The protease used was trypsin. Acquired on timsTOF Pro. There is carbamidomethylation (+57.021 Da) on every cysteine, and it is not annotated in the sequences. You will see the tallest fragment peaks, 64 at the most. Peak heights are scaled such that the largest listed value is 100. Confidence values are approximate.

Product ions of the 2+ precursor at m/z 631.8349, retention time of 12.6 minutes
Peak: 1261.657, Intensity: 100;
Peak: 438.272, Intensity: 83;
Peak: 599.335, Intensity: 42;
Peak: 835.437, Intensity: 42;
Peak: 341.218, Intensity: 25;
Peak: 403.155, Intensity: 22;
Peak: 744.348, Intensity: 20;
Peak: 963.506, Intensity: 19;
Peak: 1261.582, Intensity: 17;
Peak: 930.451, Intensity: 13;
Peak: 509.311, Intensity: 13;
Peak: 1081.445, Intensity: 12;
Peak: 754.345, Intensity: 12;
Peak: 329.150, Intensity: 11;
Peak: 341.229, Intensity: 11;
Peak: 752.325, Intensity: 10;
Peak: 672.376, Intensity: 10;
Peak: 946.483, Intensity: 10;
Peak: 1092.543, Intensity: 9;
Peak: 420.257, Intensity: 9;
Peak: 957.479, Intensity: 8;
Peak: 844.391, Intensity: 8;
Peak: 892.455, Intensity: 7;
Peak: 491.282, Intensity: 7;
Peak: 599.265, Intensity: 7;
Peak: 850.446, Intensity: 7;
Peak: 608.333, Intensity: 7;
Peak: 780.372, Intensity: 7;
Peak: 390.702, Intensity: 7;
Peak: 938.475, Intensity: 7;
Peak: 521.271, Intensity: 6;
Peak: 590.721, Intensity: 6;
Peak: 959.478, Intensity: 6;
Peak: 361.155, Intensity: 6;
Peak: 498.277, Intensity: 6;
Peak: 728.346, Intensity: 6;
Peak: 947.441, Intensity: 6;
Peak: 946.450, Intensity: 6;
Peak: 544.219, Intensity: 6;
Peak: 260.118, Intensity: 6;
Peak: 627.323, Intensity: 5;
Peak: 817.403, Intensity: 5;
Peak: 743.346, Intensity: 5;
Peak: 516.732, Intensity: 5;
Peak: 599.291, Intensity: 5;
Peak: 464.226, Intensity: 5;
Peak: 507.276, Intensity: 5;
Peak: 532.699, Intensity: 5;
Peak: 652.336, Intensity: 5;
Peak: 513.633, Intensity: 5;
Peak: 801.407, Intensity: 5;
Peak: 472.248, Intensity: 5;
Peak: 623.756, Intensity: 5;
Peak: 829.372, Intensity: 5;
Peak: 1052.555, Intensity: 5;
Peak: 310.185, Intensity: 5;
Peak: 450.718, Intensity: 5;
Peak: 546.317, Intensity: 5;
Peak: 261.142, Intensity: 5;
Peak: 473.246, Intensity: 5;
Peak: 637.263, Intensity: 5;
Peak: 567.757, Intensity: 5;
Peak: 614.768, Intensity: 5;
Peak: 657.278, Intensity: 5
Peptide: VAEQYYAPPPK (confidence 90%)
Modifications: none
Formula: C60H87N13O17
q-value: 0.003
Observed mass: 1261.655 Da
Assignments: {"341.218": "y3 +PPK", "438.272": "y4 +P", "509.311": "y5 +A", "672.376": "y6 +Y", "835.437": "y7 +Y", "963.506": "y8 +Q", "1092.543": "y9 +E", "754.345": "b6", "946.483": "y8-NH3", "329.150": "internal AEQ"}